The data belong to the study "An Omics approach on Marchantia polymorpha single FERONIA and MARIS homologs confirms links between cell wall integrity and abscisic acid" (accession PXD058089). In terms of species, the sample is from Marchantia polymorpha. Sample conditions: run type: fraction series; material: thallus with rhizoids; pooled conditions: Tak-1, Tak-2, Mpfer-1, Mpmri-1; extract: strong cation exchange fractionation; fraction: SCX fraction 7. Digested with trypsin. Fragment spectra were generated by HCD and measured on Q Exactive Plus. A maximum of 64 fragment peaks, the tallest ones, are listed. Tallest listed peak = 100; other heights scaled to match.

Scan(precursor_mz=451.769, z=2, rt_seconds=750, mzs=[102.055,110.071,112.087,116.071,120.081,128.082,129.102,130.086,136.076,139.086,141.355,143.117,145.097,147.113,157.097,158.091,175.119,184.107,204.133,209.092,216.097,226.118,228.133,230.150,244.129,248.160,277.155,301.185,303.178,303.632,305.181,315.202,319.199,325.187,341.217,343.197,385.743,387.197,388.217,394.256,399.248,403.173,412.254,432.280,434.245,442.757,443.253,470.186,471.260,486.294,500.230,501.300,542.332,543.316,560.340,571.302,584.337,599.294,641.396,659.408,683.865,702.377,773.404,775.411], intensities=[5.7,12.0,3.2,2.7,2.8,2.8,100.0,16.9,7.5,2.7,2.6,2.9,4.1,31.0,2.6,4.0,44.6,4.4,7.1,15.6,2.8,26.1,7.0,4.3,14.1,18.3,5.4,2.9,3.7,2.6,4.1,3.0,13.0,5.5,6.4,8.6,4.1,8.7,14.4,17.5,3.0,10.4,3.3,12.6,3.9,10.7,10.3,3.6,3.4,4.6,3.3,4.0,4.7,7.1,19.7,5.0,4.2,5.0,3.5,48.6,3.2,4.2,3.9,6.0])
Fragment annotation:
y1 +K: 147.113
y2 +T: 248.160
y3 +A: 319.199
y4 +I: 432.280
y5 +Q: 560.340
y6 +V: 659.408
y7 2+ +K: 394.256
b2 +DK: 244.129
b3 +V: 343.197
b4 +Q: 471.260
b5 +I: 584.337
y1-H2O: 129.102
y1-NH3: 130.086
y2-H2O: 230.150
y3-H2O: 301.185
y5-H2O: 542.332
y5-NH3: 543.316
y6-H2O: 641.396
y7-NH3 2+: 385.743
b2-H2O: 226.118
b3-H2O: 325.187
a3: 315.202
parent-NH3 2+: 443.253
internal VQ: 228.133
internal VQI: 341.217
internal VQIA: 412.254
Call: DKVQIATK (high)
Calculated mass: 901.5233 Da
Explained intensity: 62%
Backbone bonds with an ion: 7 of 7
Precursor neutral mass: 901.523 Da